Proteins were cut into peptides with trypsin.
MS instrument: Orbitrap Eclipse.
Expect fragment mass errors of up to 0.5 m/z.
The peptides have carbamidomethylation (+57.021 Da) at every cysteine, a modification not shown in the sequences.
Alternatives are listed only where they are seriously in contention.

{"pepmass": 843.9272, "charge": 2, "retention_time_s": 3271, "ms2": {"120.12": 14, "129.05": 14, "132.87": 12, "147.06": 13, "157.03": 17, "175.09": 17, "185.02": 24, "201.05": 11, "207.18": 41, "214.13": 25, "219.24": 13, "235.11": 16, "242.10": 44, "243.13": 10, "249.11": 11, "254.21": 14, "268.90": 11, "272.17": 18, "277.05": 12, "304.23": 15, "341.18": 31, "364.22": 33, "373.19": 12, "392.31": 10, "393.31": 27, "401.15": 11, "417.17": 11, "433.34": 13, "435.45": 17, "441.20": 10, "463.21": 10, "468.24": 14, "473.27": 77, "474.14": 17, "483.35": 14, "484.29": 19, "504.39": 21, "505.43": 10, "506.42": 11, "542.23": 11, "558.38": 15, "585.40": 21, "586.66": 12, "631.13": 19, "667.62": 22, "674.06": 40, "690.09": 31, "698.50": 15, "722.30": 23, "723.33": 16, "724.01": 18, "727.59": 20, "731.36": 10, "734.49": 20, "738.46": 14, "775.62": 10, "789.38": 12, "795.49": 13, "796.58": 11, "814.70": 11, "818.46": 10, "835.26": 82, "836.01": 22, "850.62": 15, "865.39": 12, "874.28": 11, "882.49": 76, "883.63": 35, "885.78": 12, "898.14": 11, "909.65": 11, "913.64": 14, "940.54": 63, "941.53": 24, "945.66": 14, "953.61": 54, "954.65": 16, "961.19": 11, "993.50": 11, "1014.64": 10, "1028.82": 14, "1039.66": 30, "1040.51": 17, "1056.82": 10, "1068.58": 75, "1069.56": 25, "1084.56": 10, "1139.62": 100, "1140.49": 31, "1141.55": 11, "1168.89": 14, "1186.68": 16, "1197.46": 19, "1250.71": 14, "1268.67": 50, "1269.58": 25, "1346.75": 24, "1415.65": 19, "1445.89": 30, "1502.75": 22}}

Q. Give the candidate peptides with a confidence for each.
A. QLVCFVGCHLPASAK
Estimated probability: 99%

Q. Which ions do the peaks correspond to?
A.
* 120.12 = imm F
* 147.06 = y1
* 214.13 = a2
* 242.10 = b2
* 341.18 = b3
* 473.27 = y5
* 474.14 = y5 M+1
* 483.35 = b4-H2O
* 484.29 = b4-NH3
* 674.06 = y12++
* 835.26 = p-H2O++
* 940.54 = y9
* 941.53 = y9 M+1
* 1039.66 = y10
* 1040.51 = y10 M+1
* 1084.56 = b9-NH3
* 1186.68 = y11
* 1346.75 = y12
* 1445.89 = y13

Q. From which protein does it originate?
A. Endonuclease/exonuclease/phosphatase family protein (TGME49_293190, A0A125YFF2), residues 436 to 450.

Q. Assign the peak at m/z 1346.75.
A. You are looking at y12 at m/z 1346.75, which corresponds to the last 12 residues (CFVGCHLPASAK), charge 1+.

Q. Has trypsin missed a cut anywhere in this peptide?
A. There are none.

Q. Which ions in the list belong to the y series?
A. y1, y5, y9, y10, y11, y12 and y13.